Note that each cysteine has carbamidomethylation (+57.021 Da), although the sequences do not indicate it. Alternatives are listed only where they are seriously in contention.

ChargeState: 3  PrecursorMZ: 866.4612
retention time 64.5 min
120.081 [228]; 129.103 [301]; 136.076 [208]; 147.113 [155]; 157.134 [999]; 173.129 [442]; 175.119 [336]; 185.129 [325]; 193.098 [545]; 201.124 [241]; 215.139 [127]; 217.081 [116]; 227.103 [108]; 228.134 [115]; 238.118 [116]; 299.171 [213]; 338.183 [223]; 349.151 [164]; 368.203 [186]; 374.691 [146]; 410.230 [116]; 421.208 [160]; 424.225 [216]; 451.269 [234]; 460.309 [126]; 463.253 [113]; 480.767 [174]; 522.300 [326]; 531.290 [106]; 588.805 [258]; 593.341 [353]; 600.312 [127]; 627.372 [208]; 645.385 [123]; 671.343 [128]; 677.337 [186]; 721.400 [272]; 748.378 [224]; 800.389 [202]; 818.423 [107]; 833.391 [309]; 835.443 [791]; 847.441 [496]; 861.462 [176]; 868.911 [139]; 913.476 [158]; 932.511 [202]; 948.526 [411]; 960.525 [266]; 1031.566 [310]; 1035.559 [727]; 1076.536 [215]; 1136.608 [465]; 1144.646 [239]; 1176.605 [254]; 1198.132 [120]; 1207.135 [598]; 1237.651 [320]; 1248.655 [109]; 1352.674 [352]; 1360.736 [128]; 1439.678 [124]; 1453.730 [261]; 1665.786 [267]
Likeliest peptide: AIPNRPPDAVLTDTTSLNQAALYR [almost certain, 98%]
Calculated monoisotopic mass: 2596.3609 Da; Bonds covered: 16 of 23; From protein: Peroxisomal multifunctional enzyme type 2 (HSD17B4, P51659); Residues: 483-506; Observed mass: 2596.362 Da; Residues the ladder does not order: A1-I2, P3-D8, A9-V10
Peaks accounted for: y1 = 175.119, y2 = 338.183, y3 = 451.269, y4 = 522.300, y5 = 593.341, y6 = 721.400, y7 = 835.443, y8 = 948.526, y9 = 1035.559, y10 = 1136.608, y11 = 1237.651, y12 = 1352.674, y13 = 1453.730, y22++ = 1207.135, b2 = 185.129, b8 = 861.462, b10 = 1031.566, b11 = 1144.646, b13 = 1360.736, y7-NH3 = 818.423, y22-H2O++ = 1198.132, a2 = 157.134, int. SL-CO = 173.129, int. SL = 201.124, int. LT = 215.139, int. TD = 217.081, int. LN = 228.134, int. PNR = 368.203, int. PNRPPD = 677.337, immonium Y = 136.076

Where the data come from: The biological source of the sample is Homo sapiens. Experimental condition: material: liver tissue; method: LC-MS/MS, Q Exactive HF. Fragmentation method: HCD.